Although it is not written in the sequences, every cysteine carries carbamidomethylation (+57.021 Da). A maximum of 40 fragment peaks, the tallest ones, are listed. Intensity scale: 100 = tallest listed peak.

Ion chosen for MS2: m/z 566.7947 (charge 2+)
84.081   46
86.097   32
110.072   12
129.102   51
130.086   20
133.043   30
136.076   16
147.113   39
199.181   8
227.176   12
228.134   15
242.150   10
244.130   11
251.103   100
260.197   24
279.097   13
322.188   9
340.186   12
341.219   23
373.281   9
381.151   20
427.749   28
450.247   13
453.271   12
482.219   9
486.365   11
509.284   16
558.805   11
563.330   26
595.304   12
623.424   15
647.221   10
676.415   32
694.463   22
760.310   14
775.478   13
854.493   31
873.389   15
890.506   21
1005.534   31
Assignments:
m/z 147.113: y1
m/z 260.197: y2
m/z 373.281: y3
m/z 486.365: y4
m/z 623.424: y5
m/z 694.463: y6
m/z 854.493: y7
m/z 427.749: y7 2+
m/z 509.284: y8 2+
m/z 279.097: b2
m/z 647.221: b5
m/z 760.310: b6
m/z 873.389: b7
m/z 129.102: y1-H2O
m/z 130.086: y1-NH3
m/z 251.103: a2
m/z 199.181: int(LL-CO)
m/z 227.176: int(LL)
m/z 322.188: int(AHL)
m/z 482.219: int(CAHL)
m/z 84.081: imm(K-NH3)
m/z 86.097: imm(L/I)
m/z 110.072: imm(H)
m/z 133.043: imm(C(cam))
m/z 136.076: imm(Y)
Plausible peptides:
#1 DYCAHLLLK (confidence 99%)
Mods: only the fixed ones | Source protein: NADH dehydrogenase [ubiquinone] 1 beta subcomplex subunit 7 (PSYICH_LOCUS15451, A0A9P0DB35) | Position in protein: 64-72 | Precursor neutral mass: 1131.575 Da | Order taken from the database: none
Likely interfering peptide: KDDVILFAGR (2+), giving b2 244.130, y4 450.247, y5 563.330, y6 676.415, y7 775.478, y8 890.506, y9 1005.534

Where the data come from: The sample comes from Psylliodes chrysocephalus. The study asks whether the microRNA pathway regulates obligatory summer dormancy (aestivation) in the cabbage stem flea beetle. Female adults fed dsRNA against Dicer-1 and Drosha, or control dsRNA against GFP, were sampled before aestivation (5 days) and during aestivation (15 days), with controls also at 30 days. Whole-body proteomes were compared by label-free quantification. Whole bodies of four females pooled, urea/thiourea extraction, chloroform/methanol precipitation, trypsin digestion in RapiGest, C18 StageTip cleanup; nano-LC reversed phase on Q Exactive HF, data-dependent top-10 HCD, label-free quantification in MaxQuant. Sample conditions: material: whole body, adult females (pool of 4). Proteins were digested with trypsin. Fragmentation was done with HCD.